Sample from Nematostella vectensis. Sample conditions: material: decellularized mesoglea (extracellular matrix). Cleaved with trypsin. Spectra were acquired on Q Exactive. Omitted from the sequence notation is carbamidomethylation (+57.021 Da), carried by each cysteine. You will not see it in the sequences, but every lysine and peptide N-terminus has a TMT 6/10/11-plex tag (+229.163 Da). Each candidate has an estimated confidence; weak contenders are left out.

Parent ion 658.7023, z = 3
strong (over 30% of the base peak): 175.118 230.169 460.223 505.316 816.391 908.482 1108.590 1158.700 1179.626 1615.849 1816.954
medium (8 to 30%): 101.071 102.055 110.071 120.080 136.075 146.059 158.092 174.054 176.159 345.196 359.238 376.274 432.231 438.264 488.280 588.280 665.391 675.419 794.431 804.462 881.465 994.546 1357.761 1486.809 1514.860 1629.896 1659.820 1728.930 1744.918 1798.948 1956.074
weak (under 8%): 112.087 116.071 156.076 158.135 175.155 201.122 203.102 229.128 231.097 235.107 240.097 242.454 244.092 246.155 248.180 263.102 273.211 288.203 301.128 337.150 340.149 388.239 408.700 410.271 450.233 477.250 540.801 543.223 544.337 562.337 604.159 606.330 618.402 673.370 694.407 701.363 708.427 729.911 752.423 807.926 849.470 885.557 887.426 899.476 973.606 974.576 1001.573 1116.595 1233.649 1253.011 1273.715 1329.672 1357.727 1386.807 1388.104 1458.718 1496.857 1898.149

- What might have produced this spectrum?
  DDQIDALKEELAR
Estimated probability: 99%

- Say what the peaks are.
  101.07,immonium Q
102.06,immonium E
112.09,immonium R-NH3
158.09,y1-NH3
175.12,y1
229.13,y2-NH3
230.17,tag ion
246.16,y2
345.20,b1
359.24,y3
432.23,a2
460.22,b2
488.28,y4
544.34,y7 2+
588.28,b3
673.37,a4
701.36,b4
816.39,b5
887.43,b6
974.58,y6
1158.70,y8
1273.72,y9
1357.76,b8
1386.81,y10
1486.81,b9
1496.86,y11-H2O
1514.86,y11
1615.85,b10
1629.90,y12
1728.93,b11

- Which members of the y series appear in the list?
  y1, y2, y3, y4, y6, y7, y8, y9, y10, y11 and y12.

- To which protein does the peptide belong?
  Uncharacterized protein (NEMVEDRAFT_v1g246748, A7SQE6), residues 233 to 245.

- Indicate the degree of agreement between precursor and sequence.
  The computed m/z is 658.7018; the error is therefore +0.8 ppm.

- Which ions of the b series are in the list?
  b1, b2, b3, b4, b5, b6, b8, b9, b10 and b11.